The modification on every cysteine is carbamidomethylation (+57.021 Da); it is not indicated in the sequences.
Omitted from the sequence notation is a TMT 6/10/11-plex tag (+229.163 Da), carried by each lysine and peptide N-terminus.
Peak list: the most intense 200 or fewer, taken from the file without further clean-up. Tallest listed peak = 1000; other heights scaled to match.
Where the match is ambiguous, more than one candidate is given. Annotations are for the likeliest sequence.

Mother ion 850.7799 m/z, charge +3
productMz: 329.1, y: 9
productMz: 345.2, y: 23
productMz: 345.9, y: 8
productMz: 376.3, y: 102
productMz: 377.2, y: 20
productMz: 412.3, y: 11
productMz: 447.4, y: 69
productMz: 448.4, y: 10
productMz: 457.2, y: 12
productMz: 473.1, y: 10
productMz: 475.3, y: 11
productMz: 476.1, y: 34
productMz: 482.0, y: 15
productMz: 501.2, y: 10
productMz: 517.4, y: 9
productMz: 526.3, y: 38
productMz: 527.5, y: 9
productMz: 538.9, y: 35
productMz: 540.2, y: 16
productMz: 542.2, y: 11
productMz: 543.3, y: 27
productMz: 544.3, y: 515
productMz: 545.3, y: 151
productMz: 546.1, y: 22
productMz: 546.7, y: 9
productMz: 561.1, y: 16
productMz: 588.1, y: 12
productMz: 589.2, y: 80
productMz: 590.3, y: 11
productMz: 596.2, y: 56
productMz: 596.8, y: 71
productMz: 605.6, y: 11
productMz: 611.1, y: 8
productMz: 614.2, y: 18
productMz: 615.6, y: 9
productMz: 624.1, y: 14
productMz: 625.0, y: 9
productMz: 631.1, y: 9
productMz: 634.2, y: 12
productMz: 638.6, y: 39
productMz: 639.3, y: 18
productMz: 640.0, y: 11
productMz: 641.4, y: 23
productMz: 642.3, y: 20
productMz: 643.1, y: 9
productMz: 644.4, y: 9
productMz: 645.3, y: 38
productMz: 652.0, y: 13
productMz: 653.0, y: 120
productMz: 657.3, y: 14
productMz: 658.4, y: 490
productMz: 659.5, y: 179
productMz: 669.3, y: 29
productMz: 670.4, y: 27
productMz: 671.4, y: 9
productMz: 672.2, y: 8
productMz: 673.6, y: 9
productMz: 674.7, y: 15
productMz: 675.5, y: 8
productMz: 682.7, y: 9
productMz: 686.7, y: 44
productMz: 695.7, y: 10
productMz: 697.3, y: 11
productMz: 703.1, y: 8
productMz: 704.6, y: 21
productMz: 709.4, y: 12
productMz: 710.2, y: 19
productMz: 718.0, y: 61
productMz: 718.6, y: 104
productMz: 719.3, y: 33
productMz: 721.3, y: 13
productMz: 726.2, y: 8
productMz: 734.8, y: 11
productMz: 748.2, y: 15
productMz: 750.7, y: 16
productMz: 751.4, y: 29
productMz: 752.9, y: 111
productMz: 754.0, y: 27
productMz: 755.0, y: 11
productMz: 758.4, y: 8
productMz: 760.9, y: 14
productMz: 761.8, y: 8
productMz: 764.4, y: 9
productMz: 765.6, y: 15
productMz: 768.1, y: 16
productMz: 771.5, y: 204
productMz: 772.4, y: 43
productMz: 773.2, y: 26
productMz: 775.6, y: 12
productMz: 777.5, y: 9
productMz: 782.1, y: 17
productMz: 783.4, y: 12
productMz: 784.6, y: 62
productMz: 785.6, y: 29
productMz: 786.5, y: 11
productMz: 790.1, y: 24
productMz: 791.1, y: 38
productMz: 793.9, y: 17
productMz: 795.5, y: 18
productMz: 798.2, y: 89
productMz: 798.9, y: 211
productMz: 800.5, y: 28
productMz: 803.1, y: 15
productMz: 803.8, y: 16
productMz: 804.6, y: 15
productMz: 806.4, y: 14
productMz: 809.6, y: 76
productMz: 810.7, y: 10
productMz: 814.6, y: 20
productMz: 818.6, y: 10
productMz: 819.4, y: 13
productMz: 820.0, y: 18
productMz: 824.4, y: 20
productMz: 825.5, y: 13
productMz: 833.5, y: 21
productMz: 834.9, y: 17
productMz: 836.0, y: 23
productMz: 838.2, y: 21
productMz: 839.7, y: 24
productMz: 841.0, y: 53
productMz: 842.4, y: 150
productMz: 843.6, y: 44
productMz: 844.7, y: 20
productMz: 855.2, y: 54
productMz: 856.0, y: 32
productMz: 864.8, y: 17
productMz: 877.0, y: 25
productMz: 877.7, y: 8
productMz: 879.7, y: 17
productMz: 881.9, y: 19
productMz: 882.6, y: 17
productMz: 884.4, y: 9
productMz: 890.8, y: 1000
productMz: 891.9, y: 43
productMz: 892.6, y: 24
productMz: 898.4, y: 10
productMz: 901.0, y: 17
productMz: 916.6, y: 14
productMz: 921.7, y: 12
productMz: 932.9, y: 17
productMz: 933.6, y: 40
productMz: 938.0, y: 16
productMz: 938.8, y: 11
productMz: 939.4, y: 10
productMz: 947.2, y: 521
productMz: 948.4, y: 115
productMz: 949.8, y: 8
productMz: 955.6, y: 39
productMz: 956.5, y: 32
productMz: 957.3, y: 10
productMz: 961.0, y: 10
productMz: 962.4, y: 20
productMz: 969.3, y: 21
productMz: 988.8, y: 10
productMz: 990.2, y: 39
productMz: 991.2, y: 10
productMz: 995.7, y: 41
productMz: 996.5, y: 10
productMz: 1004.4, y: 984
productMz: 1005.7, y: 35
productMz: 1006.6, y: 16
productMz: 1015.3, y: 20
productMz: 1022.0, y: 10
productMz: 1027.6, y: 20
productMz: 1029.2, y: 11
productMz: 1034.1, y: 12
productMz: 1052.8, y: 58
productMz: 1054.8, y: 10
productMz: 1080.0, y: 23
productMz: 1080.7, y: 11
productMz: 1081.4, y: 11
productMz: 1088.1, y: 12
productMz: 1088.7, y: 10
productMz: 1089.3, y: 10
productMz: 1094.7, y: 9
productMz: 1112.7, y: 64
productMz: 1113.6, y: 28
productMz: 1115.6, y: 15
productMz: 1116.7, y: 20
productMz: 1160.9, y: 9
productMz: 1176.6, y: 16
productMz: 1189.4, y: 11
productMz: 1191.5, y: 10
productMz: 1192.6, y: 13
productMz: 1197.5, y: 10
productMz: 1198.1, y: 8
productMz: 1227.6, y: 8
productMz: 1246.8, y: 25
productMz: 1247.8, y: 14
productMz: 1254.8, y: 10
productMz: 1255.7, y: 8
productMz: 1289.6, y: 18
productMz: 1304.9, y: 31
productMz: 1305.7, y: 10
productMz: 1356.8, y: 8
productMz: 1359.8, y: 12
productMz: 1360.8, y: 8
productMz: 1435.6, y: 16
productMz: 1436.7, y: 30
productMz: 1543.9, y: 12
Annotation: 376.3 y1+ +K, 447.4 y2+ +A, 544.3 y3+ +P, 658.4 y4+ +N, 771.5 y5+ +I, 842.4 y6+ +A, 955.6 y7+ +L, 1246.8 y9+ +MC, 538.9 b7++, 653.0 b9++ +DI, 718.6 b10++ +M, 798.2 b11++ +C, 890.8 b13++ +LA, 947.2 b14++ +I, 1004.4 b15++ +N, 526.3 y3-H2O+, 641.4 y4-NH3+, 448.4 y2+ M+1, 527.5 y3-H2O+ M+1, 545.3 y3+ M+1, 659.5 y4+ M+1, 772.4 y5+ M+1, 1247.8 y9+ M+1
Peptide call: FYLGHDNDIMCLAINPAK, probability 0.99
Elemental formula: C109[13C]8H182N26[15N]2O31S2; Intensity explained: 57%; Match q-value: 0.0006; Protein: 77 kDa echinoderm microtubule-associated protein (PAPYR_3190, A0ABQ8UN04); Location: 132-149; Observed mass: 2549.318 Da; Residues whose order the peaks leave open: F1-N7, D8-I9

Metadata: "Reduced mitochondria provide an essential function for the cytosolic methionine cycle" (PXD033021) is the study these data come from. The sample under study is from Paratrimastix pyriformis. Conditions of this sample: material: cells; tmt channels: differential centrifugation subcellular fractions (LOPIT). Digest: trypsin. The spectra come from Orbitrap Fusion, and fragmentation was by CID. Fragment m/z values are accurate only to about 0.5.